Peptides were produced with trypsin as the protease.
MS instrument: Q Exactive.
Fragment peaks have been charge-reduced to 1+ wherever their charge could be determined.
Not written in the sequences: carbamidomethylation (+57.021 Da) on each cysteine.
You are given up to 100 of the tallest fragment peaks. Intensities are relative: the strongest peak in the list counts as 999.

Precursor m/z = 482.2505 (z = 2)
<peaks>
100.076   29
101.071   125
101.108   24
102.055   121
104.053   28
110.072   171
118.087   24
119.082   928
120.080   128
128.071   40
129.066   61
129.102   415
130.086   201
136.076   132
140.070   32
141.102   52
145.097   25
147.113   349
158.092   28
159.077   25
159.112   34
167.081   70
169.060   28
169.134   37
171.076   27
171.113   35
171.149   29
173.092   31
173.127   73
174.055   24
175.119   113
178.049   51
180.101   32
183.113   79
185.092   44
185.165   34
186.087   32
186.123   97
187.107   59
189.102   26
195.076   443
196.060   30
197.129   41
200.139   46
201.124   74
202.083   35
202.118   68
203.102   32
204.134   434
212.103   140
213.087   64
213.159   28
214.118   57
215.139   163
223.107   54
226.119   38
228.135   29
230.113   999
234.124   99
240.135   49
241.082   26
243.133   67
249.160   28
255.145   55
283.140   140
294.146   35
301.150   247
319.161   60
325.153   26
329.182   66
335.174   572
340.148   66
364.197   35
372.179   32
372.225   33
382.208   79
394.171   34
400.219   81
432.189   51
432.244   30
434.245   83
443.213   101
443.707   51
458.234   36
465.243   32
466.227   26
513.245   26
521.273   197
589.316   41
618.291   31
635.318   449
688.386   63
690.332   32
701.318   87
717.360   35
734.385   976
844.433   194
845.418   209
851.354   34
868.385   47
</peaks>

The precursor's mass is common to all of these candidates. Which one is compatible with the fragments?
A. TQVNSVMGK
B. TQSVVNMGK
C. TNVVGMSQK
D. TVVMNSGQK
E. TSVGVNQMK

A

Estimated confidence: confident, 99%
Labelled peaks: y1 at 147.113, y2 at 204.134, y3 at 335.174, y4 at 434.245, y5 at 521.273, y6 at 635.318, y7 at 734.385, b2 at 230.113, b3 at 329.182, y1-H2O at 129.102, y1-NH3 at 130.086, y2-H2O at 186.123, y2-NH3 at 187.107, y6-NH3 at 618.291, y7-NH3 at 717.360, y8-H2O at 844.433, y8-NH3 at 845.418, b2-H2O at 212.103, b2-NH3 at 213.087, a2 at 202.118, internal QV-CO at 200.139, internal NS at 202.083, internal VN at 214.118, internal QV at 228.135, internal VNS-H2O at 283.140, internal VNS at 301.150, internal VNSV at 400.219, internal NSVM at 432.189, imm(Q) at 101.071, imm(K) at 101.108, imm(M) at 104.053